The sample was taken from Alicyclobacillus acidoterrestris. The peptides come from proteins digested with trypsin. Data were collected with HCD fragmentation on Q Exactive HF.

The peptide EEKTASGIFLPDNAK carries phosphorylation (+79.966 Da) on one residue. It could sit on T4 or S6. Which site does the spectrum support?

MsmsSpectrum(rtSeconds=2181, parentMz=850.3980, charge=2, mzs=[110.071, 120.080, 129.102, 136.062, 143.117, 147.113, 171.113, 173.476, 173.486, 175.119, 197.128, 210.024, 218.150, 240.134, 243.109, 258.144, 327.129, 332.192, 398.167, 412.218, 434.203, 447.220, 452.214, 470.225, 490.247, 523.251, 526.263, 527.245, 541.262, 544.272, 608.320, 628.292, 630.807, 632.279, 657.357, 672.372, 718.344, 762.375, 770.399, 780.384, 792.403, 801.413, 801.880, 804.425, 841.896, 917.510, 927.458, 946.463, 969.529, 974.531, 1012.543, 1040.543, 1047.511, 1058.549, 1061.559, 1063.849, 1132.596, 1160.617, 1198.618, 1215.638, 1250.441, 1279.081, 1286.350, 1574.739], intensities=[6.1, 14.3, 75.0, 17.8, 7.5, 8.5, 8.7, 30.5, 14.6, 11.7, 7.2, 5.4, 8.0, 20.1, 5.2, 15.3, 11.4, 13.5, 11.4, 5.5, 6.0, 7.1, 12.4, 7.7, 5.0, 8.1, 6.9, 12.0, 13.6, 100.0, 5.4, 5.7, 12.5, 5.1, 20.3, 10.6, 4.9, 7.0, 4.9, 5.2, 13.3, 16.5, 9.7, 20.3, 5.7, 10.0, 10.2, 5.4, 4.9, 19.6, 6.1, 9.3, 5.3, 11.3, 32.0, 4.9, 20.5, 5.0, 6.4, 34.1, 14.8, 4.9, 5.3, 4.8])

site: T4 | peptide: EEKT(ph)ASGIFLPDNAK. Placement on T4 fits y10 at 1061.559 and y11 at 1132.596; placement on S6 does not.

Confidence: 99%
Identified fragments: 147.11 y1 | 218.15 y2 | 332.19 y3 | 447.22 y4 | 544.27 y5 | 657.36 y6 | 804.43 y7 | 917.51 y8 | 974.53 y9 | 1061.56 y10 | 1132.60 y11 | 129.10 y1-H2O | 526.26 y5-H2O | 527.25 y5-NH3 | 1215.64 y12-H3PO4 | 608.32 y12-H3PO4++ | 672.37 y13-H3PO4++ | 470.23 b4-H3PO4 | 541.26 b5-H3PO4 | 628.29 b6-H3PO4 | 1058.55 b10-H3PO4 | 801.41 p-H3PO4++ | 143.12 internal-GI-CO | 171.11 internal-GI | 240.13 internal-EK-H2O | 258.14 internal-EK | 327.13 internal-PDN | 398.17 internal-PDNA | 120.08 immonium F